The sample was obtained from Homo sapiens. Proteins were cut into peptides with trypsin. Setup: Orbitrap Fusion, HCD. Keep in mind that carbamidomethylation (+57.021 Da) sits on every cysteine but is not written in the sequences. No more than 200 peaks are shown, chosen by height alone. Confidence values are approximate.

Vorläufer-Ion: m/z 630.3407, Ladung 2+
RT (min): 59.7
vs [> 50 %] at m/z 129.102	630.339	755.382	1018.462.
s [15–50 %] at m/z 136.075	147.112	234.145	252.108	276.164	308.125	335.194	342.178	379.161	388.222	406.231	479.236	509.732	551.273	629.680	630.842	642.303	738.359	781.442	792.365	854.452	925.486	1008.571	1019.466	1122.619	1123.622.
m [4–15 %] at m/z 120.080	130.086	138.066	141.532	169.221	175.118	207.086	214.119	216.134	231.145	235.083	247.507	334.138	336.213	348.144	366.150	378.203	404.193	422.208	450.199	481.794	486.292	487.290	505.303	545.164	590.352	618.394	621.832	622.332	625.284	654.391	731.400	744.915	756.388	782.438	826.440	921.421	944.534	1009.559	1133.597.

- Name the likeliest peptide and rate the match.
  1. HNNLYLVATSK, 99%

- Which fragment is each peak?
  y1-H2O at 129.102; y1-NH3 at 130.086; imm Y at 136.075; y1 at 147.112; y2-H2O at 216.134; y2 at 234.145; b2-NH3 at 235.083; b2 at 252.108; y3 at 335.194; int NNL at 342.178; b3-H2O at 348.144; b3 at 366.150; b6^2+ at 378.203; y4-H2O at 388.222; y4 at 406.231; b4 at 479.236; y5-H2O at 487.290; y5 at 505.303; y6 at 618.394; precursor-NH3^2+ at 621.832; precursor-NH3^2+ isotope at 622.332; b5-NH3 at 625.284; precursor^2+ at 630.339; precursor^2+ isotope at 630.842; b5 at 642.303; b6-NH3 at 738.359; b6 at 755.382; b6 isotope at 756.388; y7 at 781.442; y7 isotope at 782.438; b7 at 854.452; b8 at 925.486; y9 at 1008.571; y10 at 1122.619; y10 isotope at 1123.622

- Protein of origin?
  AP-1 complex subunit mu-1 (AP1M1, Q9BXS5), residues 62 to 72.